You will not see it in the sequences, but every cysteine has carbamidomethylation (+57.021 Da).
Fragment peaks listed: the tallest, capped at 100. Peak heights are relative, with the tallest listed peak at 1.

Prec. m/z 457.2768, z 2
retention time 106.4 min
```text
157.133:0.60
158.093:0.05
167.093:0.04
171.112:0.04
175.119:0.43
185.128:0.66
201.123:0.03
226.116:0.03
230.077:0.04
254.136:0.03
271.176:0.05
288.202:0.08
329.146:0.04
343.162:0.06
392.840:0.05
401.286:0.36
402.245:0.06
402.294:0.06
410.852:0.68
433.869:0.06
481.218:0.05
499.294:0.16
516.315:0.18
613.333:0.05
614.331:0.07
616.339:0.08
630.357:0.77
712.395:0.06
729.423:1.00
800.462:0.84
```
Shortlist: {"IAVNDLIR": "confident"}
Molecular formula: C40H72N12O12
Calculated mass: 912.5393 Da
Observed mass: 912.539 Da
Stretches of unproven order: none
Peak assignments: 157.133 a2 | 158.093 y1-NH3 | 171.112 int(AV) | 175.119 y1 | 185.128 b2 | 230.077 int(ND) | 271.176 y2-NH3 | 288.202 y2 | 329.146 int(VND) | 343.162 int(NDL) | 401.286 y3 | 516.315 y4 | 613.333 y5-NH3 | 630.357 y5 | 712.395 y6-NH3 | 729.423 y6 | 800.462 y7

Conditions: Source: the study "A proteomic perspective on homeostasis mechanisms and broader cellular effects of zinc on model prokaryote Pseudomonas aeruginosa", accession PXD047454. The sample analysed here came from Pseudomonas aeruginosa PAO1. Conditions of this sample: material: cells; medium: M9 minimal medium; time: 16 h (mid-log phase). enzyme=trypsin. MS/MS acquired on Q Exactive.